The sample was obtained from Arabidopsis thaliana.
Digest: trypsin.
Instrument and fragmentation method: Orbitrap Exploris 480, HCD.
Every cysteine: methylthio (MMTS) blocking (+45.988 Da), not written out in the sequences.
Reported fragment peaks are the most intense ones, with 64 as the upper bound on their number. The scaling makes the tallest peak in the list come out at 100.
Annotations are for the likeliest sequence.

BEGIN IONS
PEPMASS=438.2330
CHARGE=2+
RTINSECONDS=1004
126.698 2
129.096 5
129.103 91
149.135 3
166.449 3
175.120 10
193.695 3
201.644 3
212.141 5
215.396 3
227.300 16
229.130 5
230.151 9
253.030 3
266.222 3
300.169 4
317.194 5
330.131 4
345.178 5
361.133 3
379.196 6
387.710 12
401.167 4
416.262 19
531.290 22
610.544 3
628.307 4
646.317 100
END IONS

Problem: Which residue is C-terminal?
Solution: Arginine (R).

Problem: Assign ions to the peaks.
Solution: [(175.120, "y1"), (317.194, "y3"), (416.262, "y4"), (531.290, "y5"), (646.317, "y6"), (387.710, "y7²⁺"), (230.151, "b2"), (345.178, "b3"), (229.130, "y2-NH3"), (300.169, "y3-NH3"), (628.307, "y6-H2O"), (379.196, "y7-NH3²⁺"), (212.141, "b2-H2O"), (330.131, "internal DDV"), (401.167, "internal DDVA")]

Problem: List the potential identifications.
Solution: TKDDVAAR (near certain)

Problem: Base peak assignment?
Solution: m/z: 646.317 | Ion: y6 | Description: the last 6 residues (DDVAAR), charge 1+

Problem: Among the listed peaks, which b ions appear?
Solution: b2 and b3.